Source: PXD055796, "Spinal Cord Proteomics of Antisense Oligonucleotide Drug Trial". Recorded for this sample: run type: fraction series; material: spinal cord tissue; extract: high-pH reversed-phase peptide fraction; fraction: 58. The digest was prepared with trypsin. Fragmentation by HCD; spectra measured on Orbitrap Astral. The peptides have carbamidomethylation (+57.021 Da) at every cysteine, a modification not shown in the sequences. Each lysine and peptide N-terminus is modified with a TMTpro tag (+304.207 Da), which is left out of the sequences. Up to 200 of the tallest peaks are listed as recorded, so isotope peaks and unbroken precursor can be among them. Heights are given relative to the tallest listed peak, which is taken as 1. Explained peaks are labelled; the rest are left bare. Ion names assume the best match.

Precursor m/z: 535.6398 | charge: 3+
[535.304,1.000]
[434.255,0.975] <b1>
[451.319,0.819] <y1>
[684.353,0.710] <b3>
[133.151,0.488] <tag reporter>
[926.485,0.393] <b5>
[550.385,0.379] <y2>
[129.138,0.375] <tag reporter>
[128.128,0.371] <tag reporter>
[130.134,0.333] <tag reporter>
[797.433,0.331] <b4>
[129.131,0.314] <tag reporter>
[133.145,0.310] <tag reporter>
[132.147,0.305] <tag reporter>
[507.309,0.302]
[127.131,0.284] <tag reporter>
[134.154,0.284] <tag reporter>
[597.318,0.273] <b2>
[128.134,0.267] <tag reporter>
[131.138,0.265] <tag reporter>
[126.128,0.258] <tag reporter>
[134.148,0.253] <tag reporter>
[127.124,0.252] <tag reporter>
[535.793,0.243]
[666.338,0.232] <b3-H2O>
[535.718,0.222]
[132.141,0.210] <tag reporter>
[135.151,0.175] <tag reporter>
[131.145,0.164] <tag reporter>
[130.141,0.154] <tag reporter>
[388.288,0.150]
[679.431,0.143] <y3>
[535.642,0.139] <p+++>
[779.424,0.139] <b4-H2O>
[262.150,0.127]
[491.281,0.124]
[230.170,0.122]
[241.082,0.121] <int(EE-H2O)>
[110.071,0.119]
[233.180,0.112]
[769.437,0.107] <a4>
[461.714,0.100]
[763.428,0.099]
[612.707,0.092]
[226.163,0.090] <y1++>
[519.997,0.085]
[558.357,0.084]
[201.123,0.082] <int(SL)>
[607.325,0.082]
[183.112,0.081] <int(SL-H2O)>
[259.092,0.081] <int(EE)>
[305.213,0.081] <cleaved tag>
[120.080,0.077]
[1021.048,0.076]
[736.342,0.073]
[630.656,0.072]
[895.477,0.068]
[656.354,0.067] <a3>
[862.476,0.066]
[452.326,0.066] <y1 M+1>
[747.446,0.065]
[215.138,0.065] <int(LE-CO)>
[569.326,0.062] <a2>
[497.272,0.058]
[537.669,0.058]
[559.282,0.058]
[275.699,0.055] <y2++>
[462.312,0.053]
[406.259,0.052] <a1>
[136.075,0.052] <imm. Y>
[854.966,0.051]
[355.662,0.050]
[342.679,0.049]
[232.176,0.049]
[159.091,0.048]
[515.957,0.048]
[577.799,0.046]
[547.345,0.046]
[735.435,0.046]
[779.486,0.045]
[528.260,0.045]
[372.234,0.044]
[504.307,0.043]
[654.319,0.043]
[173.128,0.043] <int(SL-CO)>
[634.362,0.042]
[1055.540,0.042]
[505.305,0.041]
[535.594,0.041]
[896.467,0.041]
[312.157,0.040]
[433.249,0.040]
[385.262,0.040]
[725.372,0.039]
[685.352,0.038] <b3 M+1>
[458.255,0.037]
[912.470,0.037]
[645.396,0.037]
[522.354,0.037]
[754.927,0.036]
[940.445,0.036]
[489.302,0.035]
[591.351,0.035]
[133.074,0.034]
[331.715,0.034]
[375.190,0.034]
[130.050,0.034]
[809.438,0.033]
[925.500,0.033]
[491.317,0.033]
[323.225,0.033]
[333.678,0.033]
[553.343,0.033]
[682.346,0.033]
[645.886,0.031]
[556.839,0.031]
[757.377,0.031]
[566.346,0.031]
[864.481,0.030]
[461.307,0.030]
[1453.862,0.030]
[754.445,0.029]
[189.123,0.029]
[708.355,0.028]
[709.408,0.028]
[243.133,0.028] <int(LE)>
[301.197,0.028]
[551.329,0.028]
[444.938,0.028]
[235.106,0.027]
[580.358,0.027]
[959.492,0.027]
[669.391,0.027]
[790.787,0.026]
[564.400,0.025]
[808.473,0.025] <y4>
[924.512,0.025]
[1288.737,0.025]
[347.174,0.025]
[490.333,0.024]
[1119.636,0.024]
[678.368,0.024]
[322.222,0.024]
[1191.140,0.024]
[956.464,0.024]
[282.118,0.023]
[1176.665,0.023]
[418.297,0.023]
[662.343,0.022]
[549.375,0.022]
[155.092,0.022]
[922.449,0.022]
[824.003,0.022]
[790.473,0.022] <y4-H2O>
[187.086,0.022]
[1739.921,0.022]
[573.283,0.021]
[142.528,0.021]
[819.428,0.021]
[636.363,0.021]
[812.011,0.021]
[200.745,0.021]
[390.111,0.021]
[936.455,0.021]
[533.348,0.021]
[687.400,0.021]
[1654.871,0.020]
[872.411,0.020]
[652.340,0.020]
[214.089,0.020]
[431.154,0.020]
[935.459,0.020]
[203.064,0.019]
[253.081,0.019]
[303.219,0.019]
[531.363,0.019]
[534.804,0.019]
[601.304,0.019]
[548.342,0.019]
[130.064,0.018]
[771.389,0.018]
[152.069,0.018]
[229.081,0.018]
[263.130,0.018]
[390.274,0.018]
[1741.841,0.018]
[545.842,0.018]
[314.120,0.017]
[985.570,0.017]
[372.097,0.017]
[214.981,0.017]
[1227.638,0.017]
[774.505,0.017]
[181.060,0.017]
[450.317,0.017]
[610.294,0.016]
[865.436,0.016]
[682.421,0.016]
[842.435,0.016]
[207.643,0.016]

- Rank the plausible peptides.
  EYSLEEVK, probability 99%

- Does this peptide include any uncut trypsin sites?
  It has none.

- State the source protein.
  E3 ubiquitin-protein ligase RNF213 (RNF213, Q63HN8), residues 1579 to 1586.

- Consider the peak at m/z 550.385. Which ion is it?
  That's y2 at m/z 550.385, in other words the last 2 residues (VK), charge 1+.